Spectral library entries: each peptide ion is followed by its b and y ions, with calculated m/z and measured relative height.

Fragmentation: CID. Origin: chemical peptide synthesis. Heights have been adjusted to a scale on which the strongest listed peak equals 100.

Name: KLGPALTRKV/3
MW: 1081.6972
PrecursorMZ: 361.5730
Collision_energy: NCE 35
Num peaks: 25
118.086 2 y1
234.152 1 b5++
242.186 2 b2
246.181 1 y2
252.169 5 y4++
290.694 1 b6++
299.208 1 b3
308.711 6 y5++
341.218 4 b7++
344.229 4 y6++
392.756 13 y7++
396.261 2 b4
402.282 3 y3
419.269 3 b8++
421.266 43 y8++
467.298 12 b5
477.808 100 y9++
483.316 10 b9++
503.330 20 y4
580.382 2 b6
616.414 4 y5
681.429 1 b7
687.451 1 y6
784.504 1 y7
837.531 1 b8

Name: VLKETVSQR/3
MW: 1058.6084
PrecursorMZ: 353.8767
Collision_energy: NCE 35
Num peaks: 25
152.092 1 y2++
171.131 1 b3++
175.119 3 y1
195.608 13 y3++
213.160 14 b2
235.652 1 b4++
245.143 5 y4++
286.176 4 b5++
295.666 1 y5++
303.178 7 y2
335.710 25 b6++
341.255 3 b3
360.188 1 y6++
379.226 2 b7++
390.210 100 y3
424.235 95 y7++
443.256 2 b8++
470.297 2 b4
480.777 42 y8++
489.278 4 y4
571.345 11 b5
590.326 1 y5
670.413 5 b6
719.368 2 y6
757.445 1 b7

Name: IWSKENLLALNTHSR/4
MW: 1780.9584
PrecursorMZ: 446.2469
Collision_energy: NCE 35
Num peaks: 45
133.741 1 y3+++
167.424 1 y4+++
175.119 2 y1
200.109 1 y3++
205.438 1 y5+++
243.133 1 y6+++
250.632 1 y4++
258.152 1 b4++
262.151 2 y2
266.812 1 y7+++
300.171 12 b2
304.507 2 y8+++
307.654 1 y5++
342.201 1 y9+++
364.196 6 y6++
379.695 4 b6++
387.203 3 b3
399.714 20 y7++
423.230 7 y11+++
456.257 6 y8++
465.928 2 y12+++
492.779 1 b8++
494.939 100 y13+++
500.258 3 y4
507.612 2 b13+++
515.298 1 b4
528.298 2 b9++
556.965 80 y14+++
569.820 4 y10++
614.300 2 y5
634.341 4 y11++
641.861 4 b11++
644.340 1 b5
692.385 1 b12++
698.389 1 y12++
727.385 2 y6
741.905 1 y13++
758.383 1 b6
760.915 1 b13++
798.422 2 y7
804.431 1 b14++
871.467 1 b7
911.506 1 y8
984.551 1 b8
1055.588 1 b9

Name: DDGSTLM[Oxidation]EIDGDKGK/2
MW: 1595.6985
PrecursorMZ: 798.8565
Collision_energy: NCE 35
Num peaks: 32
231.061 1 b2
288.083 2 b3
332.229 24 y3
375.115 1 b4
431.219 1 y8++
447.256 2 y4
476.162 2 b5
504.278 47 y5
561.279 6 y10++
589.246 5 b6
611.803 12 y11++
619.305 29 y6
655.319 10 y12++
683.830 100 y13++
697.293 2 b13++
725.804 3 b14++
732.389 24 y7
736.282 7 b7
741.343 59 y14++
861.431 26 y8
865.324 6 b8
978.408 12 b9
1008.467 34 y9
1093.435 21 b10
1121.551 16 y10
1150.457 2 b11
1222.598 9 y11
1265.484 12 b12
1309.630 1 y12
1366.652 1 y13
1393.579 3 b13
1450.600 4 b14

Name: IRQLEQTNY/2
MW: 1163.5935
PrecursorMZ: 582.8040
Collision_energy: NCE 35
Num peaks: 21
182.081 6 y1
256.171 1 b4++
270.192 9 b2
296.124 19 y2
320.692 1 b5++
384.722 4 b6++
397.172 20 y3
398.251 7 b3
435.246 8 b7++
492.267 100 b8++
511.335 36 b4
525.230 26 y4
526.262 5 y8++
640.378 56 b5
654.273 12 y5
767.357 3 y6
768.436 53 b6
869.484 44 b7
895.416 11 y7
983.527 18 b8
1051.517 1 y8

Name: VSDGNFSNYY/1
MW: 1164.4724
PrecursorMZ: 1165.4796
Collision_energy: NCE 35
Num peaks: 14
345.145 1 y2
359.156 1 b4
459.187 1 y3
473.199 2 b5
546.219 2 y4
620.267 12 b6
693.288 6 y5
707.299 6 b7
807.331 2 y6
821.342 21 b8
864.352 5 y7
979.379 7 y8
984.406 100 b9
1066.411 4 y9

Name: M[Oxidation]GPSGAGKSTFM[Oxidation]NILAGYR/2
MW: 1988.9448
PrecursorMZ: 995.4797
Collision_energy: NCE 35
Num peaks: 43
338.182 3 y2
389.149 4 b4
395.182 19 b9++
395.204 19 y3
446.170 3 b5
466.241 26 y4
517.208 8 b6
519.240 2 b11++
574.229 4 b7
579.325 35 y5
601.305 4 y10++
692.409 14 y6
702.324 22 b8
706.321 4 b14++
737.380 6 y13++
772.898 5 y14++
789.356 15 b9
798.381 1 b16++
801.409 15 y15++
806.452 18 y7
890.404 20 b10
893.451 55 y17++
908.424 4 b18++
921.962 19 y18++
953.487 24 y8
1037.472 12 b11
1100.556 18 y9
1184.507 5 b12
1201.603 29 y10
1288.635 100 y11
1298.550 8 b13
1411.634 11 b14
1416.730 15 y12
1473.752 41 y13
1524.719 12 b15
1544.789 11 y14
1595.756 10 b16
1601.810 11 y15
1652.777 2 b17
1688.842 4 y16
1785.895 1 y17
1815.840 8 b18
1842.917 1 y18

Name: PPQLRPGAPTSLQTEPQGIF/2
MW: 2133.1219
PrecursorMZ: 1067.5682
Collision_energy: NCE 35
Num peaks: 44
323.171 2 b3
336.192 1 y3
436.255 4 b4
464.250 1 y4
508.288 1 b10++
561.303 38 y5
592.357 25 b5
608.346 2 b12++
672.375 4 b13++
689.409 1 b6
690.346 2 y6
722.899 3 b14++
746.431 3 b7
787.420 16 b15++
791.393 2 y7
817.468 22 b8
835.947 4 b16++
849.944 1 y16++
899.976 17 b17++
914.521 4 b9
919.452 12 y8
928.487 21 b18++
970.515 2 y18++
985.029 68 b19++
1015.568 5 b10
1019.042 8 y19++
1032.536 2 y9
1102.600 2 b11
1119.568 1 y10
1215.684 17 b12
1220.616 1 y11
1317.668 9 y12
1343.743 18 b13
1388.706 1 y13
1444.791 6 b14
1445.727 4 y14
1542.780 19 y15
1573.833 100 b15
1670.886 1 b16
1698.881 4 y16
1811.965 3 y17
1855.966 1 b18
1940.024 1 y18
1969.050 1 b19

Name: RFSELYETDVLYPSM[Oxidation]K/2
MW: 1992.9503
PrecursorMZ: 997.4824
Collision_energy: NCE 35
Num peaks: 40
294.148 1 y2
304.177 1 b2
381.180 1 y3
391.209 1 b3
478.233 31 y4
484.742 1 y8++
520.251 4 b4
535.265 1 y9++
571.262 1 b9++
620.796 2 b10++
633.336 3 b5
641.296 14 y5
677.338 1 b11++
681.318 1 y11++
737.860 1 y12++
754.380 7 y6
758.870 1 b12++
796.399 5 b6
802.382 1 y13++
807.396 1 b13++
853.449 16 y7
919.432 1 y15++
924.430 1 b15++
925.441 11 b7
968.476 1 y8
1026.489 2 b8
1069.523 6 y9
1141.516 32 b9
1198.566 2 y10
1240.584 15 b10
1353.668 38 b11
1361.629 3 y11
1474.713 3 y12
1516.732 100 b12
1603.756 1 y13
1613.785 1 b13
1690.788 1 y14
1700.817 2 b14
1837.856 1 y15
1847.852 1 b15